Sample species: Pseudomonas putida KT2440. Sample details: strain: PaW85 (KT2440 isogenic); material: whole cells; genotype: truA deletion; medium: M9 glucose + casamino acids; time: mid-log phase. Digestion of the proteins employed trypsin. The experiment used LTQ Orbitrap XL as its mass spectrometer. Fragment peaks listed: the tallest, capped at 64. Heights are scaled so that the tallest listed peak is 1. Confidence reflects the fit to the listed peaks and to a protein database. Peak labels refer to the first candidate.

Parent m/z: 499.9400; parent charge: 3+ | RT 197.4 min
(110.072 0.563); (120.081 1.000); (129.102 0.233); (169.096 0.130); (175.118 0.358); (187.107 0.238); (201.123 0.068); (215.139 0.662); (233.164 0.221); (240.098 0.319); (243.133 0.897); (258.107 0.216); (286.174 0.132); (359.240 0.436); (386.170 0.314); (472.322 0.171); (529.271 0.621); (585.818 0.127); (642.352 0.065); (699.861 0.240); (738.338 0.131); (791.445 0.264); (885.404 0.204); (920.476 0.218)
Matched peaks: 175.12 = y(1) +R, 359.24 = y(3) +AL, 472.32 = y(4) +I, 791.45 = y(7) +GFD, 920.48 = y(8) +E, 529.27 = y(9)++ +H, 585.82 = y(10)++ +L, 642.35 = y(11)++ +L, 699.86 = y(12)++ +D, 187.11 = a(2), 110.07 = imm(H), 120.08 = imm(F)
First choice: VDLLHEGFDIALR - more likely than not, 70% or VDLLHEGFDLALR - less likely, 30%